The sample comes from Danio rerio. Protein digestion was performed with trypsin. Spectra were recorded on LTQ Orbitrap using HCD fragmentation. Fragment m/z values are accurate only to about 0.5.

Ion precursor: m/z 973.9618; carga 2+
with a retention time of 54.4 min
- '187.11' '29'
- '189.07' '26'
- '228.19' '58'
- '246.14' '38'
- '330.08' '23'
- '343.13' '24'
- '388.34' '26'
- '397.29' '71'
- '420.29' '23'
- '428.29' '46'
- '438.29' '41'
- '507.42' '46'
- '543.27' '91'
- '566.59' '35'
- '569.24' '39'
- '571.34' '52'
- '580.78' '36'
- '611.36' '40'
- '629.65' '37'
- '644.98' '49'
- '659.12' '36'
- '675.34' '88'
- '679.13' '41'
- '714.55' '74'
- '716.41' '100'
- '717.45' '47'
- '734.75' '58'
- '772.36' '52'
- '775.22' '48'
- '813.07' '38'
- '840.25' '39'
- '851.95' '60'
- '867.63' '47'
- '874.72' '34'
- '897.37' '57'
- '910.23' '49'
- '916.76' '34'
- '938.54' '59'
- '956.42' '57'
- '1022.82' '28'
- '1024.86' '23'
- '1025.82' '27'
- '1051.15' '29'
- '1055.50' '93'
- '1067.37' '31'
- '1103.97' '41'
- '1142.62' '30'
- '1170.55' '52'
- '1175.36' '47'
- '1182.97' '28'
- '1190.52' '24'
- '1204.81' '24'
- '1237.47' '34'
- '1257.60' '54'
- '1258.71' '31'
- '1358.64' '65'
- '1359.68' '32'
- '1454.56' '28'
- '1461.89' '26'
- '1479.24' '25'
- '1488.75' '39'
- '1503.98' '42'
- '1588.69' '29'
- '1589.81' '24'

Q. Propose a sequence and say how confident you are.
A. STGLTETSDSAASTLQYSK
Conf.: 0.99

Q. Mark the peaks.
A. 397.29 is y3, 897.37 is y8, 1055.50 is y10, 1170.55 is y11, 1257.60 is y12, 1358.64 is y13, 1588.69 is y15, 189.07 is b2, 246.14 is b3, 571.34 is b6-H2O, 1190.52 is b13-H2O, 1258.71 is y12 isotope, 1359.68 is y13 isotope, 1589.81 is y15 isotope

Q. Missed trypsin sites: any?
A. There are none.

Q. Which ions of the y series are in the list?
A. y3, y8, y10, y11, y12, y13 and y15.

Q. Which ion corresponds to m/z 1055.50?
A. That peak, m/z 1055.50, is y10: the last 10 residues (SAASTLQYSK), charge 1+.

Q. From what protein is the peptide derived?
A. Protocadherin alpha-C2 isoform X2 (si:ch73-233f7.7, A0AC58H9A8), residues 779 to 797.